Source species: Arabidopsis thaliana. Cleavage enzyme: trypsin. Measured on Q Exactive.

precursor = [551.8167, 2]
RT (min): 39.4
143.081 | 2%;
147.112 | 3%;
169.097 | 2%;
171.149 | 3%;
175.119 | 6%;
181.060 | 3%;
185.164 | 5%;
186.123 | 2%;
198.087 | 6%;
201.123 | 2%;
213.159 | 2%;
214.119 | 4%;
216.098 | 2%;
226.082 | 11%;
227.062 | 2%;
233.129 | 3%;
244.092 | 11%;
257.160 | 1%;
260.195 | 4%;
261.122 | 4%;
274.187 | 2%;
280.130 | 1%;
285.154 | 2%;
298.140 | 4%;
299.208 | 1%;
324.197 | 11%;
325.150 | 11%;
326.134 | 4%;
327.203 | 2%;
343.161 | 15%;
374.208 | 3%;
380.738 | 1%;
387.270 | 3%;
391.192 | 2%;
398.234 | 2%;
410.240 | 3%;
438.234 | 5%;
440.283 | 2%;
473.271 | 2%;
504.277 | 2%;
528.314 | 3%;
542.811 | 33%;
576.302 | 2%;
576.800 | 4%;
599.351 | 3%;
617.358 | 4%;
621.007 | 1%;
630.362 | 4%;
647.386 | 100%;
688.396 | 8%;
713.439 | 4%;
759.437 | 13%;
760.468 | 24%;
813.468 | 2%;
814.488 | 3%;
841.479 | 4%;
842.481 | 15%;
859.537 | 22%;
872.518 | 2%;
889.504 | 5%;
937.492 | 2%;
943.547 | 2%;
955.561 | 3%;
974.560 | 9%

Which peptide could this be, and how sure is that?
- QDVLPYLVR	high

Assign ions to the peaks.
y5 (647.386), p-H2O++ (542.811), y6 (760.468), y7 (859.537), b3 (343.161), y5++ (324.197), b3-H2O (325.150), b2-H2O (226.082), b2 (244.092), y8 (974.560), y1 (175.119), VL-CO internal (185.164), b4-H2O (438.234), y5-NH3 (630.362), b3-NH3 (326.134), PY internal (261.122), LPY internal (374.208), y3 (387.270), PY-CO internal (233.129), y2 (274.187), a2 (216.098), VLPY internal (473.271), b2-NH3 (227.062), VL internal (213.159), y6++ (380.738), y2-NH3 (257.160)

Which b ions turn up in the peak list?
b2 and b3.

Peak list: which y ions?
y1, y2, y3, y5, y6, y7 and y8.

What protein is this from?
Translation initiation factor eIF2B subunit gamma (At5g19485, Q1G3F7), residues 235 to 243; number of other genes with the same peptide: 2.